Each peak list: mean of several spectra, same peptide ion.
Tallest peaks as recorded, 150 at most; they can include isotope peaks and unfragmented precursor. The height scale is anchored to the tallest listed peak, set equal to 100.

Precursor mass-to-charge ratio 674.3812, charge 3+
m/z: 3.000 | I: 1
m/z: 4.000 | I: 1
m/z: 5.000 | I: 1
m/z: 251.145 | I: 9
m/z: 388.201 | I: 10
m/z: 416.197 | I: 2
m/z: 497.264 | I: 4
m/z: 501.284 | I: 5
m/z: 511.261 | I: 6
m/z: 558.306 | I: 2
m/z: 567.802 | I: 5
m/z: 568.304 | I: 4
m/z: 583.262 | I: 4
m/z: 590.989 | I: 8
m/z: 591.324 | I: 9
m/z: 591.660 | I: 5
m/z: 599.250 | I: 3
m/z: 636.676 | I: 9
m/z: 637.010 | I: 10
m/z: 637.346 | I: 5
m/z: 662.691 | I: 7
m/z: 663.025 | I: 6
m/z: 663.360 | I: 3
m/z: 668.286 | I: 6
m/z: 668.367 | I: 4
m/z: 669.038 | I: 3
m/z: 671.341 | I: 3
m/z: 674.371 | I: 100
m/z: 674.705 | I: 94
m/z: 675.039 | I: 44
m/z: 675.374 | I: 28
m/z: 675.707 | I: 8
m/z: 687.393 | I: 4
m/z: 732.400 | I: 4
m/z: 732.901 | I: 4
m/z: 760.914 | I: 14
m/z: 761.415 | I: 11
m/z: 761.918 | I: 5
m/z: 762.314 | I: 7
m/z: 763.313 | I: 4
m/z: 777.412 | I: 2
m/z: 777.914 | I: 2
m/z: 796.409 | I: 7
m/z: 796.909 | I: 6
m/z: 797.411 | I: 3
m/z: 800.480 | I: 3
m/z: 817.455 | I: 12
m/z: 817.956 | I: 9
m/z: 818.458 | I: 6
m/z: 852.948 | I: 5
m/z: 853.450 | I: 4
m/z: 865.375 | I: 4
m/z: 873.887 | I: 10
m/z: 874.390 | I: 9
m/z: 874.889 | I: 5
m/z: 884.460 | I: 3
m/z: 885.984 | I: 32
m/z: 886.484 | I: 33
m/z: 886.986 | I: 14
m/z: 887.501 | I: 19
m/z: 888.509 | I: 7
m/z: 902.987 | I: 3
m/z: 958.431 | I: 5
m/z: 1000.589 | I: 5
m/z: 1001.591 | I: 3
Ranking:
- LHHIGPQTHISLQELVAK	99%
Molecular formula: C91H149N27O25
Calculated mass: 2020.1218 Da
Explained intensity: 85%
From protein: Cytochrome P450 71C3 (CYP71C3, P93703)
Peak labels:
m/z 251.145: b(2)
m/z 388.201: b(3)
m/z 501.284: b(4)
m/z 511.261: b(9) 2+
m/z 558.306: b(5)
m/z 567.802: b(10) 2+
m/z 568.304: b(10) 2+ M+1
m/z 590.989: y(16) 3+
m/z 591.324: y(16) 3+ M+1
m/z 591.660: y(16) 3+ M+2
m/z 636.676: y(17) 3+
m/z 637.010: y(17) 3+ M+1
m/z 637.346: y(17) 3+ M+2
m/z 668.367: prec-H2O 3+
m/z 674.371: prec 3+
m/z 674.705: prec 3+ M+1
m/z 675.039: prec 3+ M+2
m/z 675.374: prec 3+ M+3
m/z 687.393: y(6)
m/z 732.400: y(13) 2+
m/z 732.901: y(13) 2+ M+1
m/z 760.914: y(14) 2+
m/z 761.415: y(14) 2+ M+1
m/z 761.918: y(14) 2+ M+2
m/z 796.409: b(14) 2+
m/z 796.909: b(14) 2+ M+1
m/z 797.411: b(14) 2+ M+2
m/z 800.480: y(7)
m/z 817.455: y(15) 2+
m/z 817.956: y(15) 2+ M+1
m/z 818.458: y(15) 2+ M+2
m/z 852.948: b(15) 2+
m/z 853.450: b(15) 2+ M+1
m/z 884.460: b(8)
m/z 885.984: y(16) 2+
m/z 886.484: y(16) 2+ M+1
m/z 886.986: y(16) 2+ M+2
m/z 887.501: y(8)
m/z 888.509: y(8) M+1
m/z 1000.589: y(9)
m/z 1001.591: y(9) M+1

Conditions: Taxon: Zea mays. MS/MS fragmentation: CID.